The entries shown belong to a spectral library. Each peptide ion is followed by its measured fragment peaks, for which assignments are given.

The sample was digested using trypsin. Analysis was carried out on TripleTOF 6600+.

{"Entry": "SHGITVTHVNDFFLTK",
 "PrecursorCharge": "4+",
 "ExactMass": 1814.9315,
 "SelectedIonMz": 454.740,
 "x": [1309.6219,1280.6312,1161.5657,1120.6050,1120.5391,1084.5122,1056.5939,1056.5299,938.4636,937.4725,932.4966,884.4534,795.4535,793.4519,778.4451,773.3840,755.3769,725.7709,724.4095,723.4116,709.3896,672.3266,654.8223,611.3184,567.3124,564.2584,551.3013,508.3105,507.2873,404.2275,362.2223,361.2454,358.1684,343.2388,303.1747,248.1621,243.1296,225.0982,216.1002,215.1372,201.1273,147.1126,130.0858,129.1002,120.0811,118.0863],
 "y": [0.096,0.135,0.639,0.011,0.011,0.021,0.011,0.012,0.021,0.106,0.032,0.021,0.096,0.044,0.011,0.074,0.032,0.021,0.053,0.043,0.032,0.074,0.123,0.053,0.043,0.043,0.043,0.504,0.043,0.064,0.064,0.291,0.043,0.048,0.088,0.191,0.043,0.106,0.043,0.072,0.053,0.127,0.043,0.074,1.000,0.064],
 "assignment": ["","","b11","","","","","","","","b9","y7","","","","","","","","","","","b12^2","y10^2","","","","y4","","","","y3","","y3-H2O","","y2","","b2","","int(IT)","","y1","y1-NH3","","imm F",""]}
Assignment confidence: 0.99

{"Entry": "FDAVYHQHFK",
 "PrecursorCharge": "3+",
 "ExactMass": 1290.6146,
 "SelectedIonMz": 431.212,
 "x": [1144.5490,1136.4542,1104.5092,1029.5245,1024.4636,998.4412,958.4907,859.4172,851.3897,841.4341,801.4003,774.4634,762.4264,761.3693,759.4364,714.3175,696.3538,688.4493,687.4351,646.3647,643.3029,634.3808,632.3539,616.4014,611.2962,573.2800,564.2811,563.7768,559.2922,548.3192,518.3113,517.3376,480.2531,422.7168,371.2409,343.0127,341.0158,320.9211,318.9207,294.1792,286.1349,272.1734,263.1024,235.1081,228.0985,217.0883,210.9528,208.9528,191.1168,187.0713,175.0696,158.0883,143.1170,136.0760,129.1027,120.0807],
 "y": [0.716,0.019,0.018,0.868,0.018,0.041,0.206,0.288,0.082,0.041,0.041,0.062,0.062,0.062,0.041,0.042,0.144,0.080,0.266,0.206,0.062,0.082,0.063,0.206,0.082,0.229,0.187,0.103,0.124,0.124,0.283,0.205,0.035,0.124,0.144,0.185,0.103,0.308,0.152,0.082,0.095,0.144,0.267,0.206,0.144,0.165,0.103,0.238,0.103,0.062,0.082,0.062,0.082,0.062,0.288,1.000],
 "assignment": ["y9","","","y8","","b8","y7","y6","","","","","","","","","y5","","","","","","","","","","","y9-H2O^2","y4","","","","","","","","","","","y2","","","b2","a2","","","","","","int(DA)","","","","imm Y","y1-H2O","imm F"]}
Assignment confidence: 0.99